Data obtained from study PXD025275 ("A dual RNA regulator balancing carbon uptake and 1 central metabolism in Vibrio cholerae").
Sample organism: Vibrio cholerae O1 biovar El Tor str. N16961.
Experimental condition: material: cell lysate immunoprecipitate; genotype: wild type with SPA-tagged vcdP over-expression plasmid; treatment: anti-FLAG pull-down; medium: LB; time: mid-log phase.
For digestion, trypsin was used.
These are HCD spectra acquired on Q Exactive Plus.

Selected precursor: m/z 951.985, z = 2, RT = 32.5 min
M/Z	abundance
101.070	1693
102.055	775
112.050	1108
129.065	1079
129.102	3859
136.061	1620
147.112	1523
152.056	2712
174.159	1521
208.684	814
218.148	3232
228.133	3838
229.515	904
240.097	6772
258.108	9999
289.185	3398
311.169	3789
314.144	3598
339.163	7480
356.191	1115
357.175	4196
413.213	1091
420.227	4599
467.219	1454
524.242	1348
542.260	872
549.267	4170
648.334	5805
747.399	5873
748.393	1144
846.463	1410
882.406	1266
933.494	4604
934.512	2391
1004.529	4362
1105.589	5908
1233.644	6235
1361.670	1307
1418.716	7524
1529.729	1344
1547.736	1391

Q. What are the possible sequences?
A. EQVQGQQTASVVVEMAAK (0.99)

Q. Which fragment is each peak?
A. 147.112 y1 | 218.148 y2 | 289.185 y3 | 420.227 y4 | 549.267 y5 | 648.334 y6 | 747.399 y7 | 846.463 y8 | 933.494 y9 | 1004.529 y10 | 1105.589 y11 | 1233.644 y12 | 1418.716 y14 | 258.108 b2 | 357.175 b3 | 542.260 b5 | 129.102 y1-H2O | 1529.729 y15-NH3 | 240.097 b2-H2O | 339.163 b3-H2O | 467.219 b4-H2O | 524.242 b5-H2O | 882.406 b8-NH3 | 102.055 a1 | 228.133 int(QV) | 314.144 int(QGQ) | 356.191 int(QVQ) | 413.213 int(QVQG) | 101.070 Imm-Q

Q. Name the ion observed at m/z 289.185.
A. You are looking at y3 at m/z 289.185, which corresponds to the last 3 residues (AAK), charge 1+.

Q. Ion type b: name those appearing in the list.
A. b2, b3 and b5.

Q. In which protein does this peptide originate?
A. Glycine--tRNA ligase beta subunit (glyS, Q9KVW8), residues 119 to 136.